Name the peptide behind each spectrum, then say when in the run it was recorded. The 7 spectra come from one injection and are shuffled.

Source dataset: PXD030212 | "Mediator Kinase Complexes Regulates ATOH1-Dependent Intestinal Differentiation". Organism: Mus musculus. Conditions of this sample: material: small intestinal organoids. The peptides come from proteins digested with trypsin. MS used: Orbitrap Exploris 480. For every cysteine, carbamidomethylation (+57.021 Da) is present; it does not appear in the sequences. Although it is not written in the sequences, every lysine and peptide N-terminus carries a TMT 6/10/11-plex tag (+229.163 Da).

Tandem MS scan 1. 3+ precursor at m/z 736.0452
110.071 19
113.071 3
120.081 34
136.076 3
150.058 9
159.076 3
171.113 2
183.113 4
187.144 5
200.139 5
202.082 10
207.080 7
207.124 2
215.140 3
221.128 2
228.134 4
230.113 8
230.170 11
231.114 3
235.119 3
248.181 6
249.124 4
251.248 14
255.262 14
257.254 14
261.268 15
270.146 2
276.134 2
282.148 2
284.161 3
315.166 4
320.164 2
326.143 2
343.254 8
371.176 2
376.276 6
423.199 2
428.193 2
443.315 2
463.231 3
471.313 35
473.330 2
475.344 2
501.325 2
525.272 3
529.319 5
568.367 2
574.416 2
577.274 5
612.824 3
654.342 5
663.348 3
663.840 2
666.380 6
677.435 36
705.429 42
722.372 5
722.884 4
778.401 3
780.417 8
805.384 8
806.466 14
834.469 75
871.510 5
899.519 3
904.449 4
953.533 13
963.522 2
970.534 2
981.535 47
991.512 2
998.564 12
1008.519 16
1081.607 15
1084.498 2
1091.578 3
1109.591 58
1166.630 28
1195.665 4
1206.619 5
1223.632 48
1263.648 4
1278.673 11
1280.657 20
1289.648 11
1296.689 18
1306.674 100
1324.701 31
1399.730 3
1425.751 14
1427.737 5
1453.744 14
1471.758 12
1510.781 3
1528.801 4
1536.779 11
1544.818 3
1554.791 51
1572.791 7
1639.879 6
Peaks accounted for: 150.058 (y1 +M); 207.080 (y2 +G); 320.164 (y3 +L); 343.254 (b1 +L); 471.313 (b2 +Q); 568.367 (b3 +P); 705.429 (b4 +H); 834.469 (b5 +E); 981.535 (b6 +F); 1109.591 (b7 +Q); 1166.630 (b8 +G); 1223.632 (b9 +G); 1324.701 (b10 +T); 1471.758 (b11 +F); 1572.791 (b12 +T); 963.522 (b6-18); 1091.578 (b7-18); 1206.619 (b9-17); 1306.674 (b10-18); 654.342 (b10-17^2); 1453.744 (b11-18); 1554.791 (b12-18); 778.401 (b12-17^2); 991.512 (b16-18^2); 443.315 (a2); 677.435 (a4); 1081.607 (a7); 1296.689 (a10); 1544.818 (a12); 159.076 (internal GT); 171.113 (internal LG); 187.144 (internal TI-28); 200.139 (internal NL-28); 202.082 (internal SN); 207.124 (internal PH-28); 215.140 (internal TI); 221.128 (internal TF-28); 228.134 (internal NL); 231.114 (internal TF-18); 235.119 (internal PH); 249.124 (internal TF); 276.134 (internal FQ); 315.166 (internal ISN); 110.071 (immonium H); 120.081 (immonium F); 230.170 (intact tag)
Peptide call: LQPHEFQGGTFTISNLGM (very high)
RT (min): 114.6

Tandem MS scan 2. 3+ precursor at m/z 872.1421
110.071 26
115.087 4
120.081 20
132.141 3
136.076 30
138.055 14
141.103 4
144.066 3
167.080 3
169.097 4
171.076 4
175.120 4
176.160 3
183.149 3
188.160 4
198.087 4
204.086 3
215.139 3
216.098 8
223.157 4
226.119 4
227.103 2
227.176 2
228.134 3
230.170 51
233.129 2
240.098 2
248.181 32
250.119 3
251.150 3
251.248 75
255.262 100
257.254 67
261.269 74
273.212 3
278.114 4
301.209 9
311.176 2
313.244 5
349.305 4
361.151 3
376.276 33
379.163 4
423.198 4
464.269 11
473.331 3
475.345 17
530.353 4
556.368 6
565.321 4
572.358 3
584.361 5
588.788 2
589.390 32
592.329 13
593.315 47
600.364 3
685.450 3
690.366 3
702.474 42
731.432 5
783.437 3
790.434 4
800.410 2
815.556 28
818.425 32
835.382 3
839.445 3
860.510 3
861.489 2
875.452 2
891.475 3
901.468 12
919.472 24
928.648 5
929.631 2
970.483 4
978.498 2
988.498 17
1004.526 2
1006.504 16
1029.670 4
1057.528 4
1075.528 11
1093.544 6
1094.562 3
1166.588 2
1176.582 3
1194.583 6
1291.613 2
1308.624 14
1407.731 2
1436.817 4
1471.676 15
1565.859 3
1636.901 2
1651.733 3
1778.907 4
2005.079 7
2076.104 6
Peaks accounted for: 376.276 (y1 +K); 475.345 (y2 +V); 589.390 (y3 +N); 702.474 (y4 +L); 815.556 (y5 +I); 928.648 (y6 +L); 1029.670 (y7 +T); 572.358 (y8^2 +N); 301.209 (b1 +A); 464.269 (b2 +Y); 593.315 (b3 +Q(deam)); 690.366 (b4 +P); 818.425 (b5 +Q); 919.472 (b6 +T); 1006.504 (b7 +S); 1093.544 (b8 +S); 1194.583 (b9 +T); 1308.624 (b10 +N); 1471.676 (b11 +Y); 685.450 (y4-17); 2005.079 (y16-17); 800.410 (b5-18); 901.468 (b6-18); 988.498 (b7-18); 1075.528 (b8-18); 1176.582 (b9-18); 1291.613 (b10-17); 273.212 (a1); 565.321 (a3); 790.434 (a5); 891.475 (a6); 1166.588 (a9); 361.151 (internal TNY-18); 379.163 (internal TNY); 136.076 (immonium Y); 230.170 (intact tag)
Peptide call: AYQ(deam)PQTSSTNYNTLILNVK (high); AYQPQ(deam)TSSTNYNTLILNVK (very low)
RT (min): 102.5

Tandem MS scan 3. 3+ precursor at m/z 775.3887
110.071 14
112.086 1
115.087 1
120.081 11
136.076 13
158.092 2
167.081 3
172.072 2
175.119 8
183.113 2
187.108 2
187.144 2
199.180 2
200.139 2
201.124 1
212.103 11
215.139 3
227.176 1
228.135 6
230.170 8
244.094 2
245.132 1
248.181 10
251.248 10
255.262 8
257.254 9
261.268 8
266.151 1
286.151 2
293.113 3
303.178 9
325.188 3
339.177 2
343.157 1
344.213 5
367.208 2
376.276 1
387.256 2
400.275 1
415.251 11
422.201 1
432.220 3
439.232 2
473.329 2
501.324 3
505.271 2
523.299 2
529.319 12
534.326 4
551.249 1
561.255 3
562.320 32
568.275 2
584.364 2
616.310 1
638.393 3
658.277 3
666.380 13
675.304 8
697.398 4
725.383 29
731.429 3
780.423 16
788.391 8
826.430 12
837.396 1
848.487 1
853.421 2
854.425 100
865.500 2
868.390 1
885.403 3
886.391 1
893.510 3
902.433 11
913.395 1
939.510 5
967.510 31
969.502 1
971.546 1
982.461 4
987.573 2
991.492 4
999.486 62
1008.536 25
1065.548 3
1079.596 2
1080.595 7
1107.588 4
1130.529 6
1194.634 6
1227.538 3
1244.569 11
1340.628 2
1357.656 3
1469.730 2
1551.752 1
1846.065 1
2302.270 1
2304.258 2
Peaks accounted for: 175.119 (y1 +R); 303.178 (y2 +Q); 432.220 (y3 +E); 675.304 (y5 +NE); 788.391 (y6 +L); 902.433 (y7 +N); 999.486 (y8 +P); 1130.529 (y9 +M); 1244.569 (y10 +N); 1357.656 (y11 +L); 344.213 (b1 +N); 415.251 (b2 +A); 562.320 (b3 +F); 725.383 (b4 +Y); 854.425 (b5 +E); 967.510 (b6 +I); 1080.595 (b7 +L); 1194.634 (b8 +N); 158.092 (y1-17); 286.151 (y2-17); 658.277 (y5-17); 885.403 (y7-17); 982.461 (y8-17); 1227.538 (y10-17); 1340.628 (y11-17); 837.396 (b5-17); 387.256 (a2); 534.326 (a3); 826.430 (a5); 939.510 (a6); 199.180 (internal IL-28); 200.139 (internal LN-28); 212.103 (internal PN); 227.176 (internal IL); 228.135 (internal LN); 244.094 (internal NE); 293.113 (internal YE); 325.188 (internal PNL); 439.232 (internal PNLN); 568.275 (internal PNLNE); 112.086 (immonium R-17); 120.081 (immonium F); 136.076 (immonium Y); 230.170 (intact tag)
Peptide call: NAFYEILNMPNLNEEQR (very high)
RT (min): 124.6

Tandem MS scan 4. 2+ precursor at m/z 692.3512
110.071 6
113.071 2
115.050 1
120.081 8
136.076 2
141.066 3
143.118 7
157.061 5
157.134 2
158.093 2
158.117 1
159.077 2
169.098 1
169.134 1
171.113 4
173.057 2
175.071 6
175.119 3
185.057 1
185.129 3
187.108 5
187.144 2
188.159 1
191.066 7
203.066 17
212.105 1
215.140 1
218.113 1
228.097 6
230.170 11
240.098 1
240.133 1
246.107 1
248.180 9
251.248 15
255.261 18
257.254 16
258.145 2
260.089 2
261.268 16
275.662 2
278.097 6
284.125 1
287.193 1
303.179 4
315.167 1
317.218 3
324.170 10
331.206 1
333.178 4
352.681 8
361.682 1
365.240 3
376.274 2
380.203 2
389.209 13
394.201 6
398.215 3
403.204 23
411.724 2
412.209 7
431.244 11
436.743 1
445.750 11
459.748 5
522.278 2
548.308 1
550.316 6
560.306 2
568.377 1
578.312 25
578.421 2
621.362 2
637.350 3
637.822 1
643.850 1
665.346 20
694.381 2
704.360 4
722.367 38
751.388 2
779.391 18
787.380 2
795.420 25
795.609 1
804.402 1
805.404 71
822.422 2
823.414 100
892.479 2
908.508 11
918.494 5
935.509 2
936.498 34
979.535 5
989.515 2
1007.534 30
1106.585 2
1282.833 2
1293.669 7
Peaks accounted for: 191.066 (y2 +DG); 278.097 (y3 +S); 287.193 (b1 +G); 431.244 (b3 +GS); 578.312 (b4 +F); 665.346 (b5 +S); 722.367 (b6 +G); 823.414 (b7 +T); 936.498 (b8 +L); 1007.534 (b9 +A); 173.057 (y2-18); 260.089 (y3-18); 560.306 (b4-18); 704.360 (b6-18); 805.404 (b7-18); 918.494 (b8-18); 989.515 (b9-18); 550.316 (a4); 637.350 (a5); 795.420 (a7); 908.508 (a8); 979.535 (a9); 141.066 (internal GT-18); 143.118 (internal AV-28); 157.134 (internal LA-28); 159.077 (internal GT); 169.098 (internal VS-18); 171.113 (internal AV); 175.071 (internal SD-28); 185.057 (internal SD-18); 185.129 (internal LA); 187.108 (internal VS); 187.144 (internal TL-28); 203.066 (internal SD); 215.140 (internal TL); 228.097 (internal SGT-18); 240.133 (internal AVS-18); 246.107 (internal SGT); 258.145 (internal AVS); 120.081 (immonium F); 230.170 (intact tag)
Peptide call: GGSFSGTLAVSDG (very high)
RT (min): 85.5

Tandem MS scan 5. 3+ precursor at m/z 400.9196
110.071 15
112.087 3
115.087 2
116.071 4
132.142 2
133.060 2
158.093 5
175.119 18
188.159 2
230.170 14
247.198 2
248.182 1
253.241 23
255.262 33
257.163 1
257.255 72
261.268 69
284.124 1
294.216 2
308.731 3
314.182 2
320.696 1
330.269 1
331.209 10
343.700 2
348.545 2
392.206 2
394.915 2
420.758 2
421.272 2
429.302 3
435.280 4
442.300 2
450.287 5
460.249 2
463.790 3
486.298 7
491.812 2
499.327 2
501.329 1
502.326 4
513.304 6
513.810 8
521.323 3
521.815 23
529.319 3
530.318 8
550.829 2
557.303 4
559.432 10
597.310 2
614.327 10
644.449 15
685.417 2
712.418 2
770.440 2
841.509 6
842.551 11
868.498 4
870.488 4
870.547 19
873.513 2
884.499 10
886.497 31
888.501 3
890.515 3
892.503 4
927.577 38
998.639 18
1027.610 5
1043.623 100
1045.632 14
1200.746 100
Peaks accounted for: 175.119 (y1 +R); 331.209 (y3 +GV); 460.249 (y4 +Q(deam)); 557.303 (y5 +P); 614.327 (y6 +G); 294.216 (b1^2 +K); 644.449 (b2 +G); 870.547 (b4 +PQ(deam)); 927.577 (b5 +G); 158.093 (y1-17); 257.163 (y2-17); 314.182 (y3-17); 597.310 (y6-17); 559.432 (a1); 842.551 (a4); 394.915 (precursor-18^3); 1200.746 (precursor); 112.087 (immonium R-17); 230.170 (intact tag)
Peptide call: KGPQ(deam)GVR (very high)
RT (min): 29.9

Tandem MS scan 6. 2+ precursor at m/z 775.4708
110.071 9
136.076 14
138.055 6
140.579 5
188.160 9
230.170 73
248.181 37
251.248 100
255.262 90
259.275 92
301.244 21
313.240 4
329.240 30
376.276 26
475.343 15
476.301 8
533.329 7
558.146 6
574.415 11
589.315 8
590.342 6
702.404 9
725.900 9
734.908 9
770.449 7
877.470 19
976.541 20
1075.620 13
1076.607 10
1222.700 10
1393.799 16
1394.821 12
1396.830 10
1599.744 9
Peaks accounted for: 376.276 (y1 +K); 475.343 (y2 +V); 574.415 (y3 +V); 329.240 (b1 +V); 476.301 (b2 +F); 533.329 (b3 +G); 590.342 (b4 +G); 877.470 (b7 +GTE); 976.541 (b8 +V); 301.244 (a1); 230.170 (intact tag)
Peptide call: VFGGGTEVVVK (very high)
RT (min): 86.0

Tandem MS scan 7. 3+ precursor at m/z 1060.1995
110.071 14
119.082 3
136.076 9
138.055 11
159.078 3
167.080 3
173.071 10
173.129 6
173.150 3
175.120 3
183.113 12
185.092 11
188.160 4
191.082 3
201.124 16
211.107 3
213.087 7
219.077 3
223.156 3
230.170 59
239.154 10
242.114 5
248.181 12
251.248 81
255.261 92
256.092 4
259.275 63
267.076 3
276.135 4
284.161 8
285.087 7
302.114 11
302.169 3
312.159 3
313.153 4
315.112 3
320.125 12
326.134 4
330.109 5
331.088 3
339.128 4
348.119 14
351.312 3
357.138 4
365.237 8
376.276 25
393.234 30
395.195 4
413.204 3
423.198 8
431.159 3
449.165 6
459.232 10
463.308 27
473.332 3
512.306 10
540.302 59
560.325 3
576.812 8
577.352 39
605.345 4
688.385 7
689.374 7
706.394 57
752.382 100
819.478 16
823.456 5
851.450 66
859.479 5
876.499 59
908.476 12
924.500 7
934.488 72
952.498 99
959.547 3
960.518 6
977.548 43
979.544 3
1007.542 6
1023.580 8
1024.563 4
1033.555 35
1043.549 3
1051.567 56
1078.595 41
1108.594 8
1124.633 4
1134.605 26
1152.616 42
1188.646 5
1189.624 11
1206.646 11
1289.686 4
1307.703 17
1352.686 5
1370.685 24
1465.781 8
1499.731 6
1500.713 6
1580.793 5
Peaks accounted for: 376.276 (y1 +K); 463.308 (y2 +S); 577.352 (y3 +N); 706.394 (y4 +E); 819.478 (y5 +I); 876.499 (y6 +G); 977.548 (y7 +T); 1078.595 (y8 +T); 1206.646 (y9 +Q); 1307.703 (y10 +T); 1465.781 (y12 +GT); 1580.793 (y13 +D); 393.234 (b1 +Y); 540.302 (b2 +F); 752.382 (b4 +PD); 851.450 (b5 +V); 952.498 (b6 +T); 1051.567 (b7 +V); 1152.616 (b8 +T); 1370.685 (b9 +W(diox)); 1499.731 (b10 +E); 223.156 (y2-18^2); 560.325 (y3-17); 688.385 (y4-18); 689.374 (y4-17); 859.479 (y6-17); 960.518 (y7-17); 1188.646 (y9-18); 1189.624 (y9-17); 1289.686 (y10-18); 934.488 (b6-18); 1033.555 (b7-18); 1134.605 (b8-18); 365.237 (a1); 512.306 (a2); 823.456 (a5); 924.500 (a6); 159.078 (internal GT); 173.129 (internal VT-28); 183.113 (internal VT-18); 185.092 (internal PD-28); 201.124 (internal VT); 213.087 (internal PD); 284.161 (internal TVT-18); 302.114 (internal TW(diox)-18); 302.169 (internal TVT); 320.125 (internal TW(diox)); 330.109 (internal W(diox)E-18); 348.119 (internal W(diox)E); 413.204 (internal PDVT); 431.159 (internal TW(diox)E-18); 449.165 (internal TW(diox)E); 136.076 (immonium Y); 230.170 (intact tag)
Peptide call: YFPDVTVTW(diox)EVDGTTQTTGIENSK (high)
RT (min): 113.3